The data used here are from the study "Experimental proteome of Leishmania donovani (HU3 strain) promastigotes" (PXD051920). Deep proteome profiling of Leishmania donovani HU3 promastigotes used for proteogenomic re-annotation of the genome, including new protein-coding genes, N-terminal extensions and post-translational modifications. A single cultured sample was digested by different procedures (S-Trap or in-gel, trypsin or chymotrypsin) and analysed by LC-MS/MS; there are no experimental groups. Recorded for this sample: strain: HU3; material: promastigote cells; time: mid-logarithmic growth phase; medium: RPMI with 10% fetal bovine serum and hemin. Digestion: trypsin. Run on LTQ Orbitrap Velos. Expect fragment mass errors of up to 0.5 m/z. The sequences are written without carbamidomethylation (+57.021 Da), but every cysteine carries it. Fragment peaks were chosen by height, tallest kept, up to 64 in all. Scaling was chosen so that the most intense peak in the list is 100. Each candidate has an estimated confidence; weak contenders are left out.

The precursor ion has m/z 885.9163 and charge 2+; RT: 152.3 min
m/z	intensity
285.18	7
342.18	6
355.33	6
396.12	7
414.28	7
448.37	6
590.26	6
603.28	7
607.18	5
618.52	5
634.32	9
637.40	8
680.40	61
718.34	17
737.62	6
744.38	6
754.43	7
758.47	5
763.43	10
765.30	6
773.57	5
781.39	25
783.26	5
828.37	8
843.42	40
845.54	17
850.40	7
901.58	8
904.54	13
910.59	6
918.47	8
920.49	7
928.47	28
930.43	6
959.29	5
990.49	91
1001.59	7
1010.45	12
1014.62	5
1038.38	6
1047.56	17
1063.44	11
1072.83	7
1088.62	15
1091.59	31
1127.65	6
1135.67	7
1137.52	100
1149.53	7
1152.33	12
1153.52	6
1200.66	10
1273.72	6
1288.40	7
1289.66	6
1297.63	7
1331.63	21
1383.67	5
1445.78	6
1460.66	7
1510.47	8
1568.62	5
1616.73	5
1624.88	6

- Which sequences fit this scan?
  YYIGHFFYPNMYR (prob. 99%)

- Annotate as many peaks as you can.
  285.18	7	n/a
342.18	6	n/a
355.33	6	n/a
396.12	7	n/a
414.28	7	n/a
448.37	6	n/a
590.26	6	n/a
603.28	7	n/a
607.18	5	n/a
618.52	5	n/a
634.32	9	b5
637.40	8	n/a
680.40	61	y5
718.34	17	n/a
737.62	6	n/a
744.38	6	n/a
754.43	7	n/a
758.47	5	n/a
763.43	10	b6-H2O
765.30	6	n/a
773.57	5	n/a
781.39	25	b6
783.26	5	n/a
828.37	8	n/a
843.42	40	y6
845.54	17	n/a
850.40	7	n/a
901.58	8	n/a
904.54	13	n/a
910.59	6	b7-H2O
918.47	8	n/a
920.49	7	n/a
928.47	28	b7
930.43	6	n/a
959.29	5	n/a
990.49	91	y7
1001.59	7	n/a
1010.45	12	n/a
1014.62	5	n/a
1038.38	6	n/a
1047.56	17	n/a
1063.44	11	a8
1072.83	7	n/a
1088.62	15	n/a
1091.59	31	b8
1127.65	6	n/a
1135.67	7	n/a
1137.52	100	y8
1149.53	7	n/a
1152.33	12	n/a
1153.52	6	n/a
1200.66	10	n/a
1273.72	6	n/a
1288.40	7	n/a
1289.66	6	n/a
1297.63	7	n/a
1331.63	21	y10
1383.67	5	n/a
1445.78	6	n/a
1460.66	7	n/a
1510.47	8	n/a
1568.62	5	n/a
1616.73	5	n/a
1624.88	6	n/a

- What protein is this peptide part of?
  Ubiquinol-cytochrome C reductase complex 14kD subunit family protein (CGC20_0885, A0A3S7X8N8), residues 20 to 32.

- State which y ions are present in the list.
  y5, y6, y7, y8 and y10.

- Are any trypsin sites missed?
  No missed cleavages.